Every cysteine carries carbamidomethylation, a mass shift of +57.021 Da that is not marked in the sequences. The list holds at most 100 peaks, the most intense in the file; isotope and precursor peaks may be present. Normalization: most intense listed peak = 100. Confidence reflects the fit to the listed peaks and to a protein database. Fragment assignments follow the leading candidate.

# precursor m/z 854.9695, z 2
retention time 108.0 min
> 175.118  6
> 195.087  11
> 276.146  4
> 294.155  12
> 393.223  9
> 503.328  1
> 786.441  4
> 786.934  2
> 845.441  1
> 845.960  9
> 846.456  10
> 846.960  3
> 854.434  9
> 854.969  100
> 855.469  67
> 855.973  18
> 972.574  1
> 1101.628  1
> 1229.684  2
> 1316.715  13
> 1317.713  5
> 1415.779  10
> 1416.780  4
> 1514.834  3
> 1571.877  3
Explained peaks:
175.118,y1
195.087,b2
276.146,b3-H2O
294.155,b3
393.223,b4
503.328,y4
786.441,y14++
845.960,precursor-H2O++
846.456,precursor-H2O++ isotope
846.960,precursor-H2O++ 2nd isotope
854.969,precursor++
855.469,precursor++ isotope
855.973,precursor++ 2nd isotope
972.574,y8
1101.628,y9
1229.684,y10
1316.715,y11
1317.713,y11 isotope
1415.779,y12
1416.780,y12 isotope
1514.834,y13
1571.877,y14
Possible peptides:
1. HGVVSQEQVLESLKR [0.99]
Error: -1.4 ppm
Bonds covered: 9 of 14
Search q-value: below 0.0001
From protein: Malate synthase G (glcB, Q88QX8)
Location: 648-662
Protein's organism: Pseudomonas putida
Observed mass: 1707.924 Da

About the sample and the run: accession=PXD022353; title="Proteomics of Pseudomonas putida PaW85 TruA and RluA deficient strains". Derived from Pseudomonas putida KT2440. Recorded for this sample: strain: PaW85 (KT2440 isogenic); material: whole cells; genotype: wild type; medium: M9 glucose + casamino acids; time: mid-log phase. Enzyme: trypsin. What were the spectra measured on? LTQ Orbitrap XL.